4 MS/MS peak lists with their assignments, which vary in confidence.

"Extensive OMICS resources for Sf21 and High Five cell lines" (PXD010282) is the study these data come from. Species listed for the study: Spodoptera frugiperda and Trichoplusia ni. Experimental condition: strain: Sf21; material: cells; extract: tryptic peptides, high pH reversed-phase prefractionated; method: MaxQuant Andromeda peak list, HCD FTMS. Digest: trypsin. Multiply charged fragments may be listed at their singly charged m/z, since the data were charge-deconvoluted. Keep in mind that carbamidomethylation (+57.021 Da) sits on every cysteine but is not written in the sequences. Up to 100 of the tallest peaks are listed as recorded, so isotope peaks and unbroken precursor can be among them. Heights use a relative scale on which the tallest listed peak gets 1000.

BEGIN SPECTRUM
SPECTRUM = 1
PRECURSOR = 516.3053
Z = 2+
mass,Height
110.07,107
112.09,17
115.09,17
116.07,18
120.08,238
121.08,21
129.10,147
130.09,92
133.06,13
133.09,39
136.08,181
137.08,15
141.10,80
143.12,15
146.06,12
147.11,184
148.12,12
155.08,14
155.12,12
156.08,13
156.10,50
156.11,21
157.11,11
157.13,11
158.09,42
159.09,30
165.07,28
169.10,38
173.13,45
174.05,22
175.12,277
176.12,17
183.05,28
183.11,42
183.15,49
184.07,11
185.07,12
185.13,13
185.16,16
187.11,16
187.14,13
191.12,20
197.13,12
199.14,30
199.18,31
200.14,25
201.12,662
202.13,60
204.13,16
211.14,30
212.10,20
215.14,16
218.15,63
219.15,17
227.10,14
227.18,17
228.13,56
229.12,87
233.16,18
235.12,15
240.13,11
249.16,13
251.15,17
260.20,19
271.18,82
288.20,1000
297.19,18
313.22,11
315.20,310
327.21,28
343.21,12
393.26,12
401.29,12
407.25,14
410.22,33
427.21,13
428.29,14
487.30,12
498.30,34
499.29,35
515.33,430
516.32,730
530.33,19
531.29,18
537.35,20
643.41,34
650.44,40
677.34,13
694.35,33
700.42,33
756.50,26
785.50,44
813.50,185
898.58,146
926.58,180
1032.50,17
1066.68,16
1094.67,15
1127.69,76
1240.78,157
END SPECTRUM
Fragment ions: none
Match: unknown

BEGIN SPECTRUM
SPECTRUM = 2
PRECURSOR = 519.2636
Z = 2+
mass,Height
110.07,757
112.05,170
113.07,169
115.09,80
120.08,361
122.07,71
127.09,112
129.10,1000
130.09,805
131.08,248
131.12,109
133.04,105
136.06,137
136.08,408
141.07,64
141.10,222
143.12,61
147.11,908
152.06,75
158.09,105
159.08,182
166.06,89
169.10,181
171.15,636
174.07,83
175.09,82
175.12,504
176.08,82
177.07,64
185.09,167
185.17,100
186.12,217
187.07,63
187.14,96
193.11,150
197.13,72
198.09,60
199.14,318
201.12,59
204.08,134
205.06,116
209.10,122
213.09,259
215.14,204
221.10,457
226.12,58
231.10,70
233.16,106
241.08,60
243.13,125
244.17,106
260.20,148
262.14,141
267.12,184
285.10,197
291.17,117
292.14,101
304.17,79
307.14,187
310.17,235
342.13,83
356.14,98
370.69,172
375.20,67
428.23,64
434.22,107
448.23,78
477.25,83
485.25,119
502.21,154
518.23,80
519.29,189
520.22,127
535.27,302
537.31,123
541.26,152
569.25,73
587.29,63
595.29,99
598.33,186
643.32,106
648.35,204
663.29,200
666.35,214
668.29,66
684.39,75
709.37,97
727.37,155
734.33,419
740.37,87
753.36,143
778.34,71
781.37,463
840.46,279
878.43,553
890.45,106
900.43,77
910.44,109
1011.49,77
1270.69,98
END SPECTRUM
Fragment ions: none
Match: unknown

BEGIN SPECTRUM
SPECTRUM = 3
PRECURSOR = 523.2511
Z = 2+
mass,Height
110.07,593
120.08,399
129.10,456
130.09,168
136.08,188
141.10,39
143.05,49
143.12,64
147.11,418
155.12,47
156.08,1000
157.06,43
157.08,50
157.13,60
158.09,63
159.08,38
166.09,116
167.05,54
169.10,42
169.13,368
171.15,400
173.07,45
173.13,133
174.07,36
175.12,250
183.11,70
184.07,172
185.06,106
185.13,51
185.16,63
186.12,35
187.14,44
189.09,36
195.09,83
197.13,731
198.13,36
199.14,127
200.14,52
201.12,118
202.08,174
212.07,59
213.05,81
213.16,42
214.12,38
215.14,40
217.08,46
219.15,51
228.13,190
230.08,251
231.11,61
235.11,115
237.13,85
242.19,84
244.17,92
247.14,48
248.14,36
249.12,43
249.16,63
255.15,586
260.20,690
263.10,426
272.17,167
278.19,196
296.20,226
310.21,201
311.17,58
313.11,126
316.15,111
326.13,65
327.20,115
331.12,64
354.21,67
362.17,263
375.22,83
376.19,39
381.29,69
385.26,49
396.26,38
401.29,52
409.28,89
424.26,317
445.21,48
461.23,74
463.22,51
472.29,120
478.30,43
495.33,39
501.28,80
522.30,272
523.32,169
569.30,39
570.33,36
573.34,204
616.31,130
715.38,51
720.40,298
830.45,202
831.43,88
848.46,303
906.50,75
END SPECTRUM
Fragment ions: none
Match: none found

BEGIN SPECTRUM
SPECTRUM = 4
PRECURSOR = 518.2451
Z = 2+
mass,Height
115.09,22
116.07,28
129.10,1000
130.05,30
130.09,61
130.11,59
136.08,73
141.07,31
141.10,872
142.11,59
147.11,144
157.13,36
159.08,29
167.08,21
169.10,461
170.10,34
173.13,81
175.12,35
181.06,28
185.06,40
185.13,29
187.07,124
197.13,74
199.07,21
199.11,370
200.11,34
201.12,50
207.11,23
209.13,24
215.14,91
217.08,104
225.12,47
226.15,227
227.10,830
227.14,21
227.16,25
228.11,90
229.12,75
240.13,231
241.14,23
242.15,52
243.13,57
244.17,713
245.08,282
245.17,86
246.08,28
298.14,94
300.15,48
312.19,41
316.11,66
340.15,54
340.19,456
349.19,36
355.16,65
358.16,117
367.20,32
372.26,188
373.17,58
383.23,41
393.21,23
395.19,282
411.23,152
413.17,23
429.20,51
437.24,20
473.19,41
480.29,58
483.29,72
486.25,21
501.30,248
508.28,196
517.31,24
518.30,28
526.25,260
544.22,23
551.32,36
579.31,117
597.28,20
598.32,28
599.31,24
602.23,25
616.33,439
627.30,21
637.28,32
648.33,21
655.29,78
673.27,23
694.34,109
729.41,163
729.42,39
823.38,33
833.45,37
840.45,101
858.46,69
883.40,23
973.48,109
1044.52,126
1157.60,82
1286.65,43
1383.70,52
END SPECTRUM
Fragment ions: none
Match: unidentified